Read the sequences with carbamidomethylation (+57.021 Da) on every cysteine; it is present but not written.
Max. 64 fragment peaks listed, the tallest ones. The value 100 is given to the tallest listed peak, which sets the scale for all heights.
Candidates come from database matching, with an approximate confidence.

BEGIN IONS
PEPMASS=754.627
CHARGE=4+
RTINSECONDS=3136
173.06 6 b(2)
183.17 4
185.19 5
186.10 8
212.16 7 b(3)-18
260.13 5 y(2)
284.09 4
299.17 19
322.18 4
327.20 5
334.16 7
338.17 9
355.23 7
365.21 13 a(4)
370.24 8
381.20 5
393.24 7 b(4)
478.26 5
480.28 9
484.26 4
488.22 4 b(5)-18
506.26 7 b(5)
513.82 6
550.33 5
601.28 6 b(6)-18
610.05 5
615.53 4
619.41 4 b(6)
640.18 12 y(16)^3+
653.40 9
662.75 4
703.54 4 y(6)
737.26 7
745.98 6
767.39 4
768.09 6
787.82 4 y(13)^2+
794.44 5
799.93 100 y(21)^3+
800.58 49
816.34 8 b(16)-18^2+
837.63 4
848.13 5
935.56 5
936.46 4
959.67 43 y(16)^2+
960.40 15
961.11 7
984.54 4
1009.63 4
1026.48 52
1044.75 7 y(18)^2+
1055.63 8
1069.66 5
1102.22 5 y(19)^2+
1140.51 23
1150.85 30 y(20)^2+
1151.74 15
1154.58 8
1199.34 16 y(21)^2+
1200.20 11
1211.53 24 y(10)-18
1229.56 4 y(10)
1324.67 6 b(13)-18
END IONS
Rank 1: ATGYILPPDAVPFVHAHHCNDVQSELK
Reliability: almost certain, 99%
Modified residues: only the fixed ones; Elemental formula: C135H203N37O40S; Cleavages seen: 12 of 26; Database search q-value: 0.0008; Protein: Nebulin (NEB, P20929); Position in protein: 5924-5950; Taxon: Homo sapiens; Stretches of unproven order: A1-T2, G3-Y4, A10-V11, P12-V14, H15-H17, H18-D21, V22-E25, L26-K27

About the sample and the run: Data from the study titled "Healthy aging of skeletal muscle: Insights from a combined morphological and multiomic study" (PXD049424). The sample derives from Homo sapiens. Recorded for this sample: material: skeletal muscle biopsy; clinical group: healthy (no neuromuscular disorder); extract: whole tissue protein lysate, tryptic digest. Digestion enzyme: trypsin. Instrument: Orbitrap Fusion Lumos, HCD. MS2 resolution: low (0.5 m/z tolerance).